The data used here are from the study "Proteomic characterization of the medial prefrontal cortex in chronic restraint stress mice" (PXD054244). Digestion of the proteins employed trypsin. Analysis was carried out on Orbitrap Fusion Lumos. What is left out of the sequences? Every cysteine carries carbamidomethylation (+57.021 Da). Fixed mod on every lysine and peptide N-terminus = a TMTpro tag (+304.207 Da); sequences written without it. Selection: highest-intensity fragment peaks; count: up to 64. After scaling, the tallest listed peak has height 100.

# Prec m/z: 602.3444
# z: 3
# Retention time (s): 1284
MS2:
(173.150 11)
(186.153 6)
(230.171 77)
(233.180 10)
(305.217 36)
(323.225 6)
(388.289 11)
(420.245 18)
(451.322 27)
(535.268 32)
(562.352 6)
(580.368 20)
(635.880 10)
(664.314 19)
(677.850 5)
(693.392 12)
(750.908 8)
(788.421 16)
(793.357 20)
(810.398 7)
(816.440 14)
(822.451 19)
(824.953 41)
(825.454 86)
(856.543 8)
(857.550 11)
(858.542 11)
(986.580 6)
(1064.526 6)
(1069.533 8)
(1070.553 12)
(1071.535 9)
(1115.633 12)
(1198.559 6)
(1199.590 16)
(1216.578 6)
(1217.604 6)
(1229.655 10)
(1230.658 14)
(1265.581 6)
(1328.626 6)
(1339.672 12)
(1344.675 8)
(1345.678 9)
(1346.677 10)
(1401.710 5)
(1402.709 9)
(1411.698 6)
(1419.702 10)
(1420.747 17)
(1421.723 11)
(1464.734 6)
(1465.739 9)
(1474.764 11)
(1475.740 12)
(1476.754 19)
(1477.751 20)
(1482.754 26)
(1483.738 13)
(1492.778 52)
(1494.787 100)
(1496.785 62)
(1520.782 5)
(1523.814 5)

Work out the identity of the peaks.
305.217: intact tag
420.245: b1
451.322: y1
535.268: b2
562.352: y2-H2O
580.368: y2
635.880: y5++
664.314: b3
677.850: b6++
693.392: y6++
793.357: b4

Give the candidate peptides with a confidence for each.
DDEEKEK
Estimated confidence: high

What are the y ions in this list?
y1, y2, y5 and y6.

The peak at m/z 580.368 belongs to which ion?
The peak at m/z 580.368 comes from y2, that is, the last 2 residues (EK), charge 1+.